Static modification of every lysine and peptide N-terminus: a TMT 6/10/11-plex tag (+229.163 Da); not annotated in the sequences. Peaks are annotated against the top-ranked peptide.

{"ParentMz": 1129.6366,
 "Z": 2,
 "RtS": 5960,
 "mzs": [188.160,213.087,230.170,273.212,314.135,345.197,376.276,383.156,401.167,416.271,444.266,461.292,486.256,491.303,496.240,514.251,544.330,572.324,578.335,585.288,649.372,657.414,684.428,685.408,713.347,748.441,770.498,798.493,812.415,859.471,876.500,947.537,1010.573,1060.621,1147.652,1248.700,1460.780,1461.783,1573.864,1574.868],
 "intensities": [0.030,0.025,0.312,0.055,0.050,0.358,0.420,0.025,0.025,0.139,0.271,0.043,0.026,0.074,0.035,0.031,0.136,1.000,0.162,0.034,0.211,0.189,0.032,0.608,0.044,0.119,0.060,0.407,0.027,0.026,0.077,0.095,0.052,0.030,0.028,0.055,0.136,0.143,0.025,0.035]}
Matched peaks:
572.324,b3
685.408,b4
376.276,y1
798.493,b5
345.197,b1
230.170,cleaved tag
444.266,b2
649.372,y4
657.414,a4
578.335,y3
1461.783,y12 13C
416.271,a2
544.330,a3
1460.780,y12
748.441,y5
947.537,y7
876.500,y6
491.303,y2
770.498,a5
1248.700,y10
1010.573,b7
314.135,internal PDT
1574.868,y13 13C
585.288,internal PDTSLA
514.251,internal PDTSL
1060.621,y8
1147.652,y9
859.471,y6-NH3
1573.864,y13
401.167,internal PDTS
213.087,internal PD
Match: DVQILPDTSLAQVASDK - 0.99
Elemental formula: C93[13C]8H170N22[15N]2O33 | Theoretical neutral mass: 2257.2571 Da | Intensity explained: 94% | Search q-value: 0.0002 | Protein match: Protein dj-1beta (dj-1beta, Q9VA37) | Protein positions: 48-64 | Protein's organism: Drosophila melanogaster | Precursor neutral mass: 2257.259 Da

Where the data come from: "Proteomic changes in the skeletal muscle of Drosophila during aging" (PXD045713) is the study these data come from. The sample was sourced from Drosophila melanogaster. Experimental condition: run type: fraction series; strain: w1118; material: thorax (skeletal muscle), male; mixed conditions: age 1 week and 8 weeks; fraction: 15. Digestion enzyme: trypsin. Instrument = Orbitrap Fusion; fragmentation = HCD.